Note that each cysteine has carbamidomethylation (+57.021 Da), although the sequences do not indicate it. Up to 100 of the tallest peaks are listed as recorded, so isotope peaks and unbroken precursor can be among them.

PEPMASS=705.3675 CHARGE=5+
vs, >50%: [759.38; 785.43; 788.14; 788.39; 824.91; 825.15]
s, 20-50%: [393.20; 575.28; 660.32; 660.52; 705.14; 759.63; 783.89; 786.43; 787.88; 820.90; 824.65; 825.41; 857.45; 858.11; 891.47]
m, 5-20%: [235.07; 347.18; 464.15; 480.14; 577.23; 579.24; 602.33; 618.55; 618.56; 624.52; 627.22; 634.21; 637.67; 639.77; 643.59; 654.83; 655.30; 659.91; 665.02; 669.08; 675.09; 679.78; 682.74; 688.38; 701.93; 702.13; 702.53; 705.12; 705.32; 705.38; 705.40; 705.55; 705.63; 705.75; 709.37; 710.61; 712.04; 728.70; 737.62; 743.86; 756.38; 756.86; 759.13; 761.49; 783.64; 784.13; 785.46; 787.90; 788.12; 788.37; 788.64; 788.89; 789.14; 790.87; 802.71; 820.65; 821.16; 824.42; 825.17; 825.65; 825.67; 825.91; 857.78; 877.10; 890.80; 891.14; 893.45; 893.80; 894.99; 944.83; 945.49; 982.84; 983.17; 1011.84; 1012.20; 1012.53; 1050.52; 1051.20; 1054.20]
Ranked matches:
1. GGIFDSNYVVHRDAFGAFVRTWNKPLATQQK, high
Modifications: none; Formula: C161H240N46O44; Calculated mass: 3521.7957 Da; Explained intensity: 13%; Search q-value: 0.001; From protein: Beta-1,3-glucan phosphorylase (P1, A0A8D4WWT7); Residues: 370-400; Measured neutral mass: 3521.801 Da; Stretches of unproven order: G1-S6, N7-V10, H11-K24, A27-K31
Peaks accounted for: 575.28 = y5, 577.23 = b6, 688.38 = y6, 701.93 = parent-H2O^5, 785.43 = y7, 824.91 = y21+++

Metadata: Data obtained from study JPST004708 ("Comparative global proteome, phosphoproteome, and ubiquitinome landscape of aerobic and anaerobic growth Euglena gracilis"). The sample analysed here came from Euglena gracilis. The sample: strain: NIES-48; material: cells; treatment: aerobic; medium: nitrogen-free modified Cramer-Myers medium pH 3.5; extract: K-epsilon-GG ubiquitin remnant peptide enrichment; method: timsTOF HT, 60 min gradient, DDA. enzyme=trypsin. MS2 resolution: low (0.5 m/z tolerance).